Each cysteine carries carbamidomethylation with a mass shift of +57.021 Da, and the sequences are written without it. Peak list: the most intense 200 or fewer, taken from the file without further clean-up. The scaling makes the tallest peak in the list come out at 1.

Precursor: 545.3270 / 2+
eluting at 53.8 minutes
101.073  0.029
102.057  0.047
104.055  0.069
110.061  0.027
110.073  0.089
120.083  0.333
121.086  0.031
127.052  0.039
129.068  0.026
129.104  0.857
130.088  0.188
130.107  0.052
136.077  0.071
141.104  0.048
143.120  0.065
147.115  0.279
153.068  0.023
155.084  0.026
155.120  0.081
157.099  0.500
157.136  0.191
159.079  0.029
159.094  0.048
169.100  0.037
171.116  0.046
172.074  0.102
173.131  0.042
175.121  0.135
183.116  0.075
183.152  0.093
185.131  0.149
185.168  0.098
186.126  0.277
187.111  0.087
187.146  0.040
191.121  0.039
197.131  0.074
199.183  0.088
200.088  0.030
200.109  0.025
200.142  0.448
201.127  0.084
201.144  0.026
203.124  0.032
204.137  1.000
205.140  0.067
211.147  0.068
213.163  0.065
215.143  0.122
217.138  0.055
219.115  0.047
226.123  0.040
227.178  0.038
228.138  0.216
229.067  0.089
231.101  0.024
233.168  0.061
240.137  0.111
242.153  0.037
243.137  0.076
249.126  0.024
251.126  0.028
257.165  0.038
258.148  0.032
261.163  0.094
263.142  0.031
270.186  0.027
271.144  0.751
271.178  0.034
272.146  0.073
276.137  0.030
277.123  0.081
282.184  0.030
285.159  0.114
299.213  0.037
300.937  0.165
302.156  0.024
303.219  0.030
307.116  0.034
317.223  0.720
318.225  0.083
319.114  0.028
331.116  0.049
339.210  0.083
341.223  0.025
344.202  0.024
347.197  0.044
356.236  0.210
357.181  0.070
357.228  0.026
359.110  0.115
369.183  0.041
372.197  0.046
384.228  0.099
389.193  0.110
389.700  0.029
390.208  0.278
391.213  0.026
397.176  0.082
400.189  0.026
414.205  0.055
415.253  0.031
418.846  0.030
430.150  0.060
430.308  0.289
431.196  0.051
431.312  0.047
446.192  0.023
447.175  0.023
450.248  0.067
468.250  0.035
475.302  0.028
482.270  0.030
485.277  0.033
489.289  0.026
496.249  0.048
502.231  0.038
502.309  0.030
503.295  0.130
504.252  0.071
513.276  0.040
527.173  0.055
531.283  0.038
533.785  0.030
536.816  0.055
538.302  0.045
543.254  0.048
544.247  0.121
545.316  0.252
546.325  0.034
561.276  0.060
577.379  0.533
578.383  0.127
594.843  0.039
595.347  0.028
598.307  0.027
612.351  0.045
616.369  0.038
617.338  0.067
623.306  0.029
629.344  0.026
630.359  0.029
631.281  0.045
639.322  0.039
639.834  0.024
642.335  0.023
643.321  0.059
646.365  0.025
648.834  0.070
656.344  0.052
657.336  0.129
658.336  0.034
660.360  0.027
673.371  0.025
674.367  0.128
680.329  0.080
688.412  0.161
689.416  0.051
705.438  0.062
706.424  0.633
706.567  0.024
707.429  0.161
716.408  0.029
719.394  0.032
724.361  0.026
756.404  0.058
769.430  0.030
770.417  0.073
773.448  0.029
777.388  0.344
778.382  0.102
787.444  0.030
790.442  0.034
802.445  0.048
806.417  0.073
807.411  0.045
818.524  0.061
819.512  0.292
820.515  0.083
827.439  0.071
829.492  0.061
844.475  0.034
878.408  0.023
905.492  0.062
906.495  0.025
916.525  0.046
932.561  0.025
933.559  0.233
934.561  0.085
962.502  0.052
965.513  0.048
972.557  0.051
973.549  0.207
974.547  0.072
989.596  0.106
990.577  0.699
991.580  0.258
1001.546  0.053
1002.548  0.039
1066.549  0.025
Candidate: VGNLQ(+0.98)FIIGK
Reliability: 0.99
Modifications: deamidation on Q5
Calculated mass: 1088.6230 Da
Mass error: +15.1 ppm
Matched intensity: 61%
Bond coverage: 9 of 9
Protein's organism: Brochothrix thermosphacta
Interpreted peaks: 120.083 F immonium, 121.086 F immonium+i, 129.104 a2, 130.088 y1-NH3, 130.107 a2+i, 143.120 int(IG-CO), 147.115 y1, 157.099 b2, 171.116 int(IG), 172.074 int(GN), 186.126 y2-H2O, 187.111 y2-NH3, 199.183 int(II-CO), 200.142 int(NL-CO), 201.144 int(NL-CO)+i, 204.137 y2, 205.140 y2+i, 215.143 int(LQ(+0.98)-CO), 227.178 int(II), 228.138 int(NL), 233.168 int(FI-CO), 243.137 int(LQ(+0.98)), 249.126 int(Q(+0.98)F-CO), 261.163 int(FI), 271.144 b3, 272.146 b3+i, 277.123 int(Q(+0.98)F), 285.159 int(GNL), 299.213 y3-H2O, 317.223 y3, 318.225 y3+i, 356.236 a4, 357.181 int(NLQ(+0.98)), 384.228 b4, 390.208 int(LQ(+0.98)F), 391.213 int(LQ(+0.98)F)+i, 414.205 int(GNLQ(+0.98)), 430.308 y4, 431.312 y4+i, 485.277 a5, 496.249 b5-NH3, 503.295 int(LQ(+0.98)FI), 504.252 int(NLQ(+0.98)F), 513.276 b5, 536.816 precursor-NH3²⁺, 577.379 y5, 578.383 y5+i, 642.335 b6-H2O, 643.321 b6-NH3, 706.424 y6, 707.429 y6+i, 756.404 b7-NH3, 819.512 y7, 820.515 y7+i, 916.525 y8-NH3, 933.559 y8, 934.561 y8+i, 973.549 y9-NH3, 974.547 y9-NH3+i, 990.577 y9, 991.580 y9+i

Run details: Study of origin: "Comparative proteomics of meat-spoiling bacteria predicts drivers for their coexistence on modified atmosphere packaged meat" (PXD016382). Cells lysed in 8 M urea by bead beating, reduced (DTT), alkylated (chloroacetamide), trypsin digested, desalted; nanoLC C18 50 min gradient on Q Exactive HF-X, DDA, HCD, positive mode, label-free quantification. The sample: material: bacterial cells; medium: meat simulation medium; time: exponential growth phase. Digestion: trypsin. The spectra come from Q Exactive HF-X, and fragmentation was by HCD.